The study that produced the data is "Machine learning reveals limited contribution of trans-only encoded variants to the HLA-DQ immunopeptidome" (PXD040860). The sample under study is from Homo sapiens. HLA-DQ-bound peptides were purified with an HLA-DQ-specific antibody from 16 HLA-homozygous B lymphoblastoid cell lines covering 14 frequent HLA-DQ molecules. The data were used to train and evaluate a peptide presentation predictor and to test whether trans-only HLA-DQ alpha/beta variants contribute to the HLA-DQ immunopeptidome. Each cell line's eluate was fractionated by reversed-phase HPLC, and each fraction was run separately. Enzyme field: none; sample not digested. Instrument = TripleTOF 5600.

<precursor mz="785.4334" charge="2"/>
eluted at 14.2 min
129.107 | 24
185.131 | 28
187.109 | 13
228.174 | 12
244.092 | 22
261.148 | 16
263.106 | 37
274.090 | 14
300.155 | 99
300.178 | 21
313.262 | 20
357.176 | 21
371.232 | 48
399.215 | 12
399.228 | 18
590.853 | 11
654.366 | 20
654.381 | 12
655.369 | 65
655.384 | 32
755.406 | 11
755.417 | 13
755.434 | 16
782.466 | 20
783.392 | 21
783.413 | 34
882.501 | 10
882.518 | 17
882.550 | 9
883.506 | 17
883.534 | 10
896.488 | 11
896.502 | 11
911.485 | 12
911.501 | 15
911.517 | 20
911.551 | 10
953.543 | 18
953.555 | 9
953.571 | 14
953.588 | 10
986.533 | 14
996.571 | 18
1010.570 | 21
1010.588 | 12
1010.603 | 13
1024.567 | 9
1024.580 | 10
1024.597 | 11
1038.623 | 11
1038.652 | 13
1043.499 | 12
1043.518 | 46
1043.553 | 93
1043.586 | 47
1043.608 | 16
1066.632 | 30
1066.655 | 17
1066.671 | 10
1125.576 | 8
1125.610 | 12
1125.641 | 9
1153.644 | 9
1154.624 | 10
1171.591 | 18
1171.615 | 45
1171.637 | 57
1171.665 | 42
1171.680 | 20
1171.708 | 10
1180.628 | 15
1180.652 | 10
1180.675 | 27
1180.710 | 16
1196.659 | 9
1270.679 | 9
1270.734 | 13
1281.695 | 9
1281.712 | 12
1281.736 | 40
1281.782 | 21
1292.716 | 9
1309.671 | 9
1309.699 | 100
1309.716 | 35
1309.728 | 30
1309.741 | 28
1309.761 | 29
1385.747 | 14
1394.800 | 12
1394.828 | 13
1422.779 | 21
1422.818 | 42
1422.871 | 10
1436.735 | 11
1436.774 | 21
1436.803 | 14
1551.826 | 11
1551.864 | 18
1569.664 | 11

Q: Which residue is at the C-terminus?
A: That is glutamate (E).

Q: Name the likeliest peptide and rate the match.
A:
#1 LADVKGARAALNEIE, 99%

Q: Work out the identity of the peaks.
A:
b2: 185.131
y2: 261.148
b3: 300.155
LNE internal: 357.176
a4: 371.232
b4: 399.228
b12 2+: 590.853
b13 2+: 655.369
b7: 655.384
b9: 882.518
b10: 953.555
y9: 986.533
a11: 1038.652
y10: 1043.553
b11: 1066.632
y11-H2O: 1153.644
y11-NH3: 1154.624
y11: 1171.637
b12: 1180.675
y12: 1270.734
a13: 1281.736
b13-NH3: 1292.716
b13: 1309.728
y13: 1385.747
a14: 1394.828
b14: 1422.818

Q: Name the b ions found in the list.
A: b2, b3, b4, b7, b9, b10, b11, b12, b13 and b14.

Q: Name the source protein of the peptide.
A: Syntaxin-11 (STX11, O75558), residues 194 to 208.

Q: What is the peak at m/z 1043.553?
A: m/z 1043.553, ion y10, the last 10 residues (GARAALNEIE), charge 1+.